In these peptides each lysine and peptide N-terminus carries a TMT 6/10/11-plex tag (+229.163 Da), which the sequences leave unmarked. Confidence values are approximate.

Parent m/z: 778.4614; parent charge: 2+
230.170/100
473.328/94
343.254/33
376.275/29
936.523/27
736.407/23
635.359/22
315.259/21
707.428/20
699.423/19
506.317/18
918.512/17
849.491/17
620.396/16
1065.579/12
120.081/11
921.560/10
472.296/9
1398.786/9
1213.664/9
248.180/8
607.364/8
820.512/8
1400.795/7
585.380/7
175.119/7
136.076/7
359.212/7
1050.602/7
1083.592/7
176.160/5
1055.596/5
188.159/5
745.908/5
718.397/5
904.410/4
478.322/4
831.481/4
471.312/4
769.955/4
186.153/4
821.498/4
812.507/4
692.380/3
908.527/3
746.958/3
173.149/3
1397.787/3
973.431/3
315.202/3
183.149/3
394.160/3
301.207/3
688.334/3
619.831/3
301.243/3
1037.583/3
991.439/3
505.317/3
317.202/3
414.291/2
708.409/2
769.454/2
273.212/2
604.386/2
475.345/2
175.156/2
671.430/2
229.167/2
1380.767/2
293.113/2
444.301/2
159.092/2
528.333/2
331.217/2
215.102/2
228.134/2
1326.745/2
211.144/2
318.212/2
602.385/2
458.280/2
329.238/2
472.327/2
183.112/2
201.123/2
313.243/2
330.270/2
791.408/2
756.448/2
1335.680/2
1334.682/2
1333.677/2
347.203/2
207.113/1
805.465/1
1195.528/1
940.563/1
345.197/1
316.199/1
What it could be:
  LYETLSFPK (very strong, 99%)
PTMs: only the fixed ones
Elemental formula: C69[13C]8H120N12[15N]2O19
Calculated monoisotopic mass: 1554.9063 Da
Mass error: +1.2 ppm
Intensity explained: 72%
Backbone bonds with an ion: 8 of 8
Measured neutral mass: 1554.908 Da
Order not shown by the fragments: none
Fragment ions:
mz,ion
230.17,tag ion
473.33,y2
343.25,b1
376.28,y1
936.52,b6
736.41,b4
635.36,b3
315.26,a1
707.43,y4
506.32,b2
918.51,b6-H2O
849.49,b5
620.40,y3
1065.58,b7-H2O
120.08,F immonium
921.56,y6
1213.66,y8
607.36,a3
820.51,y5
136.08,Y immonium
1050.60,y7
1083.59,b7
1055.60,a7
718.40,b4-H2O
478.32,a2
831.48,b5-H2O
769.96,precursor-H2O++ isotope
821.50,a5
908.53,a6
394.16,YET internal
708.41,a4
769.45,precursor-H2O++
293.11,YE internal
602.39,y3-H2O
183.11,LS-H2O internal
201.12,LS internal

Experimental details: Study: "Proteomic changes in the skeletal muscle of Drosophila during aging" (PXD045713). The sample originates from Drosophila melanogaster. Conditions of this sample: run type: fraction series; strain: w1118; material: thorax (skeletal muscle), male; mixed conditions: age 1 week and 8 weeks; fraction: 7. Cleavage enzyme: trypsin. Which instrument and fragmentation? Orbitrap Fusion and HCD.